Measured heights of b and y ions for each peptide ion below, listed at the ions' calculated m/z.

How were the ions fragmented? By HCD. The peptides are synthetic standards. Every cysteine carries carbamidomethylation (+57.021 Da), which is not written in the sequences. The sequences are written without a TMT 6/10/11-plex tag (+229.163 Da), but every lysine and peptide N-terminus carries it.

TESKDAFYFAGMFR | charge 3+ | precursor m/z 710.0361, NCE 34
[175.119, 35.0] = y1
[322.187, 2.0] = y2
[331.218, 9.0] = b1
[452.779, 6.0] = b4++
[460.260, 13.0] = b2
[510.292, 100.0] = b5++
[545.811, 17.0] = b6++
[547.292, 3.0] = b3
[581.286, 6.0] = y5
[619.345, 25.0] = b7++
[700.877, 39.0] = b8++
[728.355, 9.0] = y6
[774.411, 18.0] = b9++
[791.408, 3.0] = y11++
[809.930, 14.0] = b10++
[834.924, 10.0] = y12++
[838.440, 34.0] = b11++
[891.418, 9.0] = y7
[899.445, 7.0] = y13++
[903.960, 10.0] = b12++
[977.495, 12.0] = b13++
[1038.487, 4.0] = y8
[1109.524, 18.0] = y9

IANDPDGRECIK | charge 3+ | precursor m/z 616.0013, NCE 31
[343.254, 4.0] = b1
[376.276, 4.0] = y1
[414.291, 2.0] = b2
[489.360, 2.0] = y2
[496.281, 65.0] = y6++
[528.334, 2.0] = b3
[534.785, 1.0] = b8++
[602.321, 100.0] = y8++
[643.361, 61.0] = b4
[649.390, 2.0] = y3
[752.375, 5.0] = y11++
[778.433, 3.0] = y4
[855.441, 19.0] = b6

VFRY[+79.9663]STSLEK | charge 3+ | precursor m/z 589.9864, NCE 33
[309.705, 10.0] = y3++
[316.708, 18.0] = b3++
[329.239, 28.0] = b1
[376.276, 79.0] = y1
[438.223, 9.0] = b4++
[476.307, 7.0] = b2
[481.739, 17.0] = b5++
[505.318, 100.0] = y2
[532.262, 27.0] = b6++
[575.778, 31.0] = b7++
[632.320, 27.0] = b8++
[646.826, 10.0] = y8++
[696.842, 46.0] = b9++
[705.434, 36.0] = y4
[720.360, 53.0] = y9++
[893.514, 7.0] = y6

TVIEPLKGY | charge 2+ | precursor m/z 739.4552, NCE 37
[331.218, 42.0] = b1
[430.286, 55.0] = b2
[543.370, 42.0] = b3
[596.361, 27.0] = y3
[620.407, 26.0] = b7++
[648.918, 10.0] = b8++
[672.413, 70.0] = b4
[709.445, 6.0] = y4
[769.466, 8.0] = b5
[806.497, 100.0] = y5
[882.550, 10.0] = b6
[935.540, 24.0] = y6
[1048.624, 21.0] = y7
[1147.692, 13.0] = y8

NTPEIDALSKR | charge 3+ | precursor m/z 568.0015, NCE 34
[175.119, 13.0] = y1
[266.692, 1.0] = y2++
[310.208, 1.0] = y3++
[344.213, 10.0] = b1
[366.750, 2.0] = y4++
[402.269, 100.0] = y5++
[445.261, 16.0] = b2
[459.782, 1.0] = y6++
[516.324, 12.0] = y7++
[619.409, 1.0] = y3
[629.372, 12.0] = y9++
[671.356, 18.0] = b4
[679.896, 5.0] = y10++
[764.443, 8.0] = b10++
[784.440, 2.0] = b5
[803.530, 2.0] = y5
[899.467, 20.0] = b6
[918.557, 1.0] = y6
[970.504, 2.0] = b7
[1257.736, 1.0] = y9

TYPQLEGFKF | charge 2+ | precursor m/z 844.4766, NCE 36
[166.086, 4.0] = y1
[331.218, 77.0] = b1
[494.281, 78.0] = b2
[523.344, 32.0] = y2
[597.840, 6.0] = y8++
[670.413, 13.0] = y3
[679.371, 3.0] = y9++
[719.393, 27.0] = b4
[727.434, 61.0] = y4
[761.937, 14.0] = b9++
[832.477, 18.0] = b5
[856.477, 40.0] = y5
[961.519, 24.0] = b6
[969.561, 37.0] = y6
[1018.541, 12.0] = b7
[1097.619, 10.0] = y7
[1165.609, 12.0] = b8
[1194.672, 100.0] = y8
[1357.735, 21.0] = y9

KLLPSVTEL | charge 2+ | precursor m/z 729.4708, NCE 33
[132.102, 2.0] = y1
[261.145, 5.0] = y2
[362.192, 8.0] = y3
[455.828, 7.0] = b4++
[461.261, 1.0] = y4
[499.344, 59.0] = b5++
[548.878, 82.0] = b6++
[587.428, 12.0] = b1
[599.402, 92.0] = b7++
[645.345, 21.0] = y6
[663.924, 100.0] = b8++
[700.512, 18.0] = b2
[758.429, 2.0] = y7
[813.596, 50.0] = b3
[997.681, 10.0] = b5
[1096.749, 13.0] = b6
[1197.797, 6.0] = b7

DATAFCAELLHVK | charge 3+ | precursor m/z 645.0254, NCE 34
[306.705, 100.0] = y3++
[345.197, 6.0] = b1
[363.247, 19.0] = y4++
[376.276, 83.0] = y1
[416.234, 3.0] = b2
[419.789, 11.0] = y5++
[475.344, 83.0] = y2
[484.311, 3.0] = y6++
[517.282, 6.0] = b3
[519.829, 2.0] = y7++
[588.319, 21.0] = b4
[599.844, 2.0] = y8++
[612.403, 67.0] = y3
[673.379, 1.0] = y9++
[708.897, 1.0] = y10++
[725.487, 19.0] = y4
[729.866, 9.0] = b11++
[735.387, 18.0] = b5
[779.400, 4.0] = b12++
[838.571, 5.0] = y5
[895.418, 9.0] = b6
[966.455, 6.0] = b7
[1038.651, 2.0] = y7
[1095.498, 24.0] = b8
[1208.582, 12.0] = b9
[1321.666, 8.0] = b10

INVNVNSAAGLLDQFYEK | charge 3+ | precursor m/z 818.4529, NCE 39
[343.254, 13.0] = b1
[376.276, 88.0] = y1
[457.297, 23.0] = b2
[505.318, 67.0] = y2
[556.366, 28.0] = b3
[668.382, 100.0] = y3
[670.409, 86.0] = b4
[769.477, 68.0] = b5
[815.450, 50.0] = y4
[883.520, 35.0] = b6
[943.509, 21.0] = y5
[970.552, 18.0] = b7
[1041.589, 22.0] = b8
[1058.536, 37.0] = y6
[1112.626, 17.0] = b9
[1169.648, 41.0] = b10
[1171.620, 22.0] = y7
[1282.732, 10.0] = b11
[1341.725, 8.0] = y9

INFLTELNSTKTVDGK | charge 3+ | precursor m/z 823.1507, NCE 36
[343.254, 37.5] = b1
[376.276, 12.5] = y1
[433.297, 100.0] = y2
[457.297, 25.0] = b2
[548.324, 18.8] = y3
[553.353, 6.2] = y6++
[603.877, 12.5] = y7++
[604.366, 25.0] = b3
[647.393, 25.0] = y4
[704.414, 12.5] = y9++
[717.450, 25.0] = b4
[748.440, 18.8] = y5
[760.956, 12.5] = y10++
[818.497, 12.5] = b5
[825.477, 12.5] = y11++
[860.506, 12.5] = b11++
[876.001, 18.8] = y12++
[911.030, 12.5] = b12++
[932.543, 12.5] = y13++
[947.540, 25.0] = b6
[960.564, 6.2] = b13++
[1006.077, 12.5] = y14++
[1018.077, 56.2] = b14++
[1060.624, 12.5] = b7
[1063.099, 31.2] = y15++
[1174.667, 6.2] = b8

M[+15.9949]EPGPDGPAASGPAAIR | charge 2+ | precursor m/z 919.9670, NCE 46
[175.119, 50.0] = y1
[288.203, 5.0] = y2
[359.240, 4.0] = y3
[377.206, 9.0] = b1
[506.248, 6.0] = b2
[527.330, 12.0] = y5
[584.352, 18.0] = y6
[660.322, 4.0] = b4
[671.383, 14.0] = y7
[742.421, 10.0] = y8
[813.458, 6.0] = y9
[910.510, 11.0] = y10
[929.424, 6.0] = b7
[967.532, 100.0] = y11
[1082.559, 4.0] = y12
[1179.612, 2.0] = y13
[1236.633, 4.0] = y14
[1333.686, 10.0] = y15